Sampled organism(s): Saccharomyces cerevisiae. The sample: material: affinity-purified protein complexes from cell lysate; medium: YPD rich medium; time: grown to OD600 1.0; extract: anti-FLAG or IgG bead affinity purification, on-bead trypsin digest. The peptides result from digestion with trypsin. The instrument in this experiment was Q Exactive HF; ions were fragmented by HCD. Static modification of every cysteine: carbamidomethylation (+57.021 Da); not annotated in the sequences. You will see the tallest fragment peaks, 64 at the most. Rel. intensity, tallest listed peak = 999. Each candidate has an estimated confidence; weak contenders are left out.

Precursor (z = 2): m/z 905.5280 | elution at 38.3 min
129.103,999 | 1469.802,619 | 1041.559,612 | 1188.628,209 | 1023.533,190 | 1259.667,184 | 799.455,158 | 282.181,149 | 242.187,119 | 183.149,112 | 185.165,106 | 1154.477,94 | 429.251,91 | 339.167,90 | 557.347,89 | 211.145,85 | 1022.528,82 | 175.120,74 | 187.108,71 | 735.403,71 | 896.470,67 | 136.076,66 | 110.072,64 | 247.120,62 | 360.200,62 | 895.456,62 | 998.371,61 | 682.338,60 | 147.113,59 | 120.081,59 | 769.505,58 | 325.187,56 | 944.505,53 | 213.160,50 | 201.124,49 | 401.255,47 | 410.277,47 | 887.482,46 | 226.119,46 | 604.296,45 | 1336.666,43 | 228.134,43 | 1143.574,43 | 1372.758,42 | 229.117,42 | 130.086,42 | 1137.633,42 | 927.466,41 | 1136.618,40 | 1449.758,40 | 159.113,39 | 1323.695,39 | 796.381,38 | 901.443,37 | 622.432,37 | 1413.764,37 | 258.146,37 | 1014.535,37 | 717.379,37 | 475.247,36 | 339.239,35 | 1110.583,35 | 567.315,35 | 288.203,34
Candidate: VLKPIAFPGGLLEDNVK
Confidence: secure, 99%
Modifications: none | Calculated monoisotopic mass: 1809.0400 Da | Mass error: +0.8 ppm | Intensity explained: 69% | Backbone bonds with an ion: 12 of 16 | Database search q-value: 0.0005
Interpreted peaks: y1 (147.11) | y4 (475.25) | y5 (604.30) | y6 (717.38) | y8 (887.48) | y9 (944.51) | y10 (1041.56) | y11 (1188.63) | y12 (1259.67) | y13 (1372.76) | y14 (1469.80) | y14++ (735.40) | y15++ (799.46) | b2 (213.16) | b6 (622.43) | b7 (769.51) | y1-H2O (129.10) | y1-NH3 (130.09) | a2 (185.17) | PI-CO internal (183.15) | PI internal (211.15) | GGL internal (228.13) | LK internal (242.19) | PIA internal (282.18) | PGGL internal (325.19) | LKP internal (339.24) | KPIA internal (410.28) | PIAF internal (429.25) | PGGLLE internal (567.32) | imm F (120.08)